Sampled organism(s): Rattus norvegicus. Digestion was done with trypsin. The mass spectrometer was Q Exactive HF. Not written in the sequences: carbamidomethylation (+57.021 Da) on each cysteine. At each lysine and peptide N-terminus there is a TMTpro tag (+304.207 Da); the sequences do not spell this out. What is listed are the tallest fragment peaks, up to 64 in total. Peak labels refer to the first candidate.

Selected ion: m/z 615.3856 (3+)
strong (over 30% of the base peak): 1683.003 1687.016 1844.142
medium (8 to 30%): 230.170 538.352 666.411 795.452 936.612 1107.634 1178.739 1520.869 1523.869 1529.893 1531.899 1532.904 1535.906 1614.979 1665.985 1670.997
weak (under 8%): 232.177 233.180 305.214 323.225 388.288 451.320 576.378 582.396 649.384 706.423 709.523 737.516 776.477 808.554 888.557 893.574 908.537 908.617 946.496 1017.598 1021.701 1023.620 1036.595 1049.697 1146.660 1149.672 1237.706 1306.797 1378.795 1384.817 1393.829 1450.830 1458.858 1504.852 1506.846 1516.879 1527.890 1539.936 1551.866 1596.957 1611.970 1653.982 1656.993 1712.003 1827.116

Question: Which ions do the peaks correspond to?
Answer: 305.214: cleaved tag | 451.320: y1 | 538.352: y2 | 649.384: y3-NH3 | 666.411: y3 | 709.523: a1 | 737.516: b1 | 795.452: y4 | 808.554: b2 | 908.537: y5 | 908.617: a3 | 936.612: b3 | 1021.701: a4 | 1036.595: y6 | 1049.697: b4 | 1107.634: y7 | 1178.739: b5 | 1306.797: b6 | 1393.829: b7 | 1844.142: prec

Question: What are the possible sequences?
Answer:
1. KAQLEQSK, near certain

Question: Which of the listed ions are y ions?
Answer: y1, y2, y3, y4, y5, y6 and y7.

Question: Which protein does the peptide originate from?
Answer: Spectrin beta chain (LOC314251, A6HCB4), residues 630 to 637; the same sequence is also encoded elsewhere (other genes: 1).